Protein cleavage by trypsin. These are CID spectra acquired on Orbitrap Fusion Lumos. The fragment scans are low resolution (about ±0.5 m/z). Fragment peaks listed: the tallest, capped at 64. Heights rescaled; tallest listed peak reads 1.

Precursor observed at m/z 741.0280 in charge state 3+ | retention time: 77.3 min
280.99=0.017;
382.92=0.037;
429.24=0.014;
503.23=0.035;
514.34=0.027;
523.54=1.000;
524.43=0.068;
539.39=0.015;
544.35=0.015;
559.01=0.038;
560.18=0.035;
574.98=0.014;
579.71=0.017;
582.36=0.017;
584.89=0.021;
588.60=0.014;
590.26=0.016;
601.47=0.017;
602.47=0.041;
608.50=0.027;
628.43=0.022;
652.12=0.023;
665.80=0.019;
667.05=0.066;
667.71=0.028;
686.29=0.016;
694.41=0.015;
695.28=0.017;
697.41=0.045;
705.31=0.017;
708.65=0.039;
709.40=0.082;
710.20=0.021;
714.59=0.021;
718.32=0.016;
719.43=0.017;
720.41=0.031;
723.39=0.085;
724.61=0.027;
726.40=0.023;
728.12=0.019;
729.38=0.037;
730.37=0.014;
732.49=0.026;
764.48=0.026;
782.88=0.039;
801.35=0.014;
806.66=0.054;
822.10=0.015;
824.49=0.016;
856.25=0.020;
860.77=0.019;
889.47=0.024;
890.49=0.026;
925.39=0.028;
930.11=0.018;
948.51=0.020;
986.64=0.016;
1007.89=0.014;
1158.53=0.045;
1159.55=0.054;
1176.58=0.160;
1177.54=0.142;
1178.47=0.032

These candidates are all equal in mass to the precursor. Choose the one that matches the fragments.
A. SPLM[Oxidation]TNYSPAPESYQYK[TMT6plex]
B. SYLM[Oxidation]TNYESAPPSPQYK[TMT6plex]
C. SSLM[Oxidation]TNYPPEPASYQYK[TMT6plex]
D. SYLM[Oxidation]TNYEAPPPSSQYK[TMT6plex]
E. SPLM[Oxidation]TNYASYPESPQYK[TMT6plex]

SYLM[Oxidation]TNYESAPPSPQYK[TMT6plex], option B.

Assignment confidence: 99%
Explained peaks:
mz,ion
523.54,y7^2+
1176.58,b10
1177.54,b10 M+1
709.40,b6-NH3
667.05,y10^2+
1159.55,b10-NH3
1158.53,b10-H2O
602.47,y9^2+
559.01,y8^2+
382.92,y4^2+
729.38,b13^2+
720.41,b13-H2O^2+
764.48,y4
889.47,b7
726.40,b6
628.43,b11-H2O^2+
710.20,b6-NH3 M+1
948.51,y6